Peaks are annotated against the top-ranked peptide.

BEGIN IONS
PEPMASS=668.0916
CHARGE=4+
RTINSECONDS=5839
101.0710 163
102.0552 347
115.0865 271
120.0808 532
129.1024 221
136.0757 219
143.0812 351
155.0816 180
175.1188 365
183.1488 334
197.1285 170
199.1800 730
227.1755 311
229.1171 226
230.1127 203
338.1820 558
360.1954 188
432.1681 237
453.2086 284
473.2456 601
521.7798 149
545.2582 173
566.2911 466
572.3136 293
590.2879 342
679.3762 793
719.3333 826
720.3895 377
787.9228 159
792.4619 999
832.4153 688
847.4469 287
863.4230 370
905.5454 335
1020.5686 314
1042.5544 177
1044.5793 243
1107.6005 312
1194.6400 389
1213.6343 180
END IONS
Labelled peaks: y1 at 175.1188 | y5 at 590.2879 | y6 at 719.3333 | y7 at 832.4153 | y9 at 1042.5544 | y9^2+ at 521.7798 | b2 at 227.1755 | b12 at 1213.6343 | y16-H2O^2+ at 863.4230 | a2 at 199.1800 | imm. Q at 101.0710 | imm. E at 102.0552 | imm. Y at 136.0757
Match: LIGATAHYVTADLDEGPIIEQDTAR
Match probability: 0.90
Close rivals: none
Formula: C116H185N31O41; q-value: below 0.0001; Neutral mass: 2668.337 Da; Order not fixed by the main ion series: G3-D12, L13-G16, P17-I18, Q21-A24
Apparently also in the isolation window: AASSDILLIDYR [z=2] - b2 at 143.0812 | b3 at 230.1127 | y2 at 338.1820 | y3 at 453.2086 | b6 at 545.2582 | y4 at 566.2911 | y5 at 679.3762 | y6 at 792.4619 | y7 at 905.5454 | y8 at 1020.5686 | y9 at 1107.6005 | y10 at 1194.6400

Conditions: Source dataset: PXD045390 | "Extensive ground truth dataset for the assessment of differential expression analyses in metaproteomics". The digesting enzyme was trypsin. Fragmentation: HCD; instrument: Orbitrap Exploris 480.